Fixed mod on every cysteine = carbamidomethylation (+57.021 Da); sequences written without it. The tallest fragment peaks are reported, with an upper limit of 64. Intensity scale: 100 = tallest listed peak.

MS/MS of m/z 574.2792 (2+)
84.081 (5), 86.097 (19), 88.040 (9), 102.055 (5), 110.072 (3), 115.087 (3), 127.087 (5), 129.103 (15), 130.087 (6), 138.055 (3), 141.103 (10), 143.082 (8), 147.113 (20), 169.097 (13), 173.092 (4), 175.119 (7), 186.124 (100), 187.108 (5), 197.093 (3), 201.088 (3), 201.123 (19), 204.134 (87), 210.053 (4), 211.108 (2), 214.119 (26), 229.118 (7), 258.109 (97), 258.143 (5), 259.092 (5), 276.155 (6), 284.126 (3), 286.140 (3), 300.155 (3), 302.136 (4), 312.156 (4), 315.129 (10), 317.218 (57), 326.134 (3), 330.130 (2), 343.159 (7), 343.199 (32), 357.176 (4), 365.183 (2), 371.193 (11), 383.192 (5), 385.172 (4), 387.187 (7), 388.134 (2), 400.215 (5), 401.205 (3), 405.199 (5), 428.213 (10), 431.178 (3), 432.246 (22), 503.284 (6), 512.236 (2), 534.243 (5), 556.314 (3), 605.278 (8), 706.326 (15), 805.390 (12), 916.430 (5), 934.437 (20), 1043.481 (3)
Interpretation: NVEVTAEEEK
Conf.: 99%
Alternatives: none
Chemical formula: C47H78N12O21
Precursor error: +3.0 ppm
Intensity explained: 37%
From protein: Stromal interaction molecule 1 (stim-1, G5EF60)
Position in protein: 28-37
Observed mass: 1146.544 Da
Annotated peaks:
  84.081 immonium K-NH3
  102.055 immonium E
  129.103 y1-H2O
  130.087 y1-NH3
  147.113 y1
  186.124 a2
  197.093 b2-NH3
  214.119 b2
  258.143 y2-H2O
  276.155 y2
  284.126 internal TAE-H2O
  302.136 internal TAE
  326.134 b3-NH3
  330.130 internal AEE
  343.159 b3
  387.187 y3-H2O
  388.134 internal EEE
  401.205 internal EVTA
  405.199 y3
  431.178 internal TAEE
  534.243 y4
  605.278 y5
  706.326 y6
  805.390 y7
  916.430 y8-H2O
  934.437 y8

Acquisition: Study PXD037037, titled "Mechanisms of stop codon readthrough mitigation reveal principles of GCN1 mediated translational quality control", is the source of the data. Species in the dataset: Caenorhabditis elegans and Homo sapiens. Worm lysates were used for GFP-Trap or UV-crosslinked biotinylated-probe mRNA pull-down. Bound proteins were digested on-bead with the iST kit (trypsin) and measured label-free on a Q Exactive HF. Proteins were subjected to digestion with trypsin. Peptides were fragmented with HCD and the spectra were recorded on Q Exactive HF.